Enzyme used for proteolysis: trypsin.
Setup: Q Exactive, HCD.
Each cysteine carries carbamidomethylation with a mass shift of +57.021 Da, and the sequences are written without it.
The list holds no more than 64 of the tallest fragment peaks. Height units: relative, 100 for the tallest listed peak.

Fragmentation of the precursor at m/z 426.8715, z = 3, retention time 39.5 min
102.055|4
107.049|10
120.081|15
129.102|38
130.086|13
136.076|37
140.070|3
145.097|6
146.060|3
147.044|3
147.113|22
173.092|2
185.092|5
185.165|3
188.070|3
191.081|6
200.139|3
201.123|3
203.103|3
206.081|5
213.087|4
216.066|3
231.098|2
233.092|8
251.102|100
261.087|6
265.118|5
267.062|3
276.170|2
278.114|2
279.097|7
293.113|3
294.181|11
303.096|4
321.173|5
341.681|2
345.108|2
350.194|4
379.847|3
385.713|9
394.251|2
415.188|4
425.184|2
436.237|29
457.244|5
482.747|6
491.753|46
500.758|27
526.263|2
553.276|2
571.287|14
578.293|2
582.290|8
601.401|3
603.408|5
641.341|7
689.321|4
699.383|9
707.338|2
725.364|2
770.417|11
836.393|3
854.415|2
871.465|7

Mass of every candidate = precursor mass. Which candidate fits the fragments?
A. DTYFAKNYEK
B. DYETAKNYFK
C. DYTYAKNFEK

The answer is B, DYETAKNYFK.

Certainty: almost certain
Matched peaks: 147.11: y1+; 294.18: y2+; 457.24: y3+; 571.29: y4+; 699.38: y5+; 350.19: y5++; 770.42: y6+; 385.71: y6++; 871.47: y7+; 436.24: y7++; 500.76: y8++; 582.29: y9++; 279.10: b2+; 129.10: y1-H2O+; 130.09: y1-NH3+; 276.17: y2-H2O+; 553.28: y4-H2O+; 341.68: y5-NH3++; 491.75: y8-H2O++; 261.09: b2-H2O+; 251.10: a2+; 145.10: int. TA-CO; 173.09: int. TA; 200.14: int. AK; 203.10: int. ET-CO; 213.09: int. ET-H2O; 231.10: int. ET; 265.12: int. YE-CO; 278.11: int. NY; 293.11: int. YE; 425.18: int. NYF; 102.06: imm E; 120.08: imm F; 136.08: imm Y